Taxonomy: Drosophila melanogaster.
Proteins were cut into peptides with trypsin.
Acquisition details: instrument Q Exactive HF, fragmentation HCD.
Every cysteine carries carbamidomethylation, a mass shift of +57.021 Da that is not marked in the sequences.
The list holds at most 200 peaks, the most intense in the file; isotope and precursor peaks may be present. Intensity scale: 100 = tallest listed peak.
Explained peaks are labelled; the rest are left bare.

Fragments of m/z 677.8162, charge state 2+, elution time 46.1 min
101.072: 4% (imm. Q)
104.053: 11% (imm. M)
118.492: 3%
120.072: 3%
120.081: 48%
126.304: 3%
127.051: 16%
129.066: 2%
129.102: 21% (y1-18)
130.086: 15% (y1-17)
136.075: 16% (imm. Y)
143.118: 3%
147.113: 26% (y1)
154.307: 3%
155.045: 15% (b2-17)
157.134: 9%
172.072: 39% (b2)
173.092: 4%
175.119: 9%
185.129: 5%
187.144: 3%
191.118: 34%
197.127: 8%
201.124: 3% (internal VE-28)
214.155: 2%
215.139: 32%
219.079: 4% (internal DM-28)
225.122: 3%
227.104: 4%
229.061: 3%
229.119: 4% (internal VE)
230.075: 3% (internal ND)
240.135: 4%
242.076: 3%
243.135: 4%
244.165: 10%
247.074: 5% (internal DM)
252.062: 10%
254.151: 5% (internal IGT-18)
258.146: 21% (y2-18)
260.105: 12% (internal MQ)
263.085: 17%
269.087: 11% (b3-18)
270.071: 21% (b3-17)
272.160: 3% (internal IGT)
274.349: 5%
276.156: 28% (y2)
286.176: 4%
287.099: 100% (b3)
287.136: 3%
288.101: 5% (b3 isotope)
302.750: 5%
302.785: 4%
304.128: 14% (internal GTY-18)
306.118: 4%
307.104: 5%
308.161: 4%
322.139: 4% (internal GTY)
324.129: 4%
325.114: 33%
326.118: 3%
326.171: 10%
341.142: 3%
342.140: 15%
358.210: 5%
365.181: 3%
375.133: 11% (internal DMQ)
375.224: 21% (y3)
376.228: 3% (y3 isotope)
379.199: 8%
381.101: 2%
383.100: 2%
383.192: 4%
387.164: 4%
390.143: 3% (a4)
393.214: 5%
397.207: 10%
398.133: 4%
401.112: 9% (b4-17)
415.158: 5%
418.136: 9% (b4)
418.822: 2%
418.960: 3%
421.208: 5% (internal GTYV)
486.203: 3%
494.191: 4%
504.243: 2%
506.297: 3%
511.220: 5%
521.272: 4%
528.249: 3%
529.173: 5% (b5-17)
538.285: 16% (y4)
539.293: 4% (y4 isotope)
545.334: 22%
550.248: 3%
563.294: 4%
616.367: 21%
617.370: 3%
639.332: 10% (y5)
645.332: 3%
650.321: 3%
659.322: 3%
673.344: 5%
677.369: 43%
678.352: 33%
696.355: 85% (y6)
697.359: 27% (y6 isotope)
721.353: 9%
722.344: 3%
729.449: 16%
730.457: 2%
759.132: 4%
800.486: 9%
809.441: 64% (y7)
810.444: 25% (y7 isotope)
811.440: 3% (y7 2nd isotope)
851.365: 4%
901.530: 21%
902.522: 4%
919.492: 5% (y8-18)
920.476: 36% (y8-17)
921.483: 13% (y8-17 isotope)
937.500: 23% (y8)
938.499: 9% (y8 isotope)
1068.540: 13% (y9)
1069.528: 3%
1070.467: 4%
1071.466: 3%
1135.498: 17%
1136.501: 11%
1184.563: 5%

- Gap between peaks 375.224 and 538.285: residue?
  The residue matching the gap of 163.061 is tyrosine (Y), residue mass 163.063.

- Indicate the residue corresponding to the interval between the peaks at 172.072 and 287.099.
  The peaks are 115.027 apart, matching aspartate (D) with residue mass 115.027.

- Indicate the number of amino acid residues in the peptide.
  The peptide is 12 residues long.

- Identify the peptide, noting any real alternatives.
  GNDMQIGTYVEK
Conf.: 99%
Competing matches: none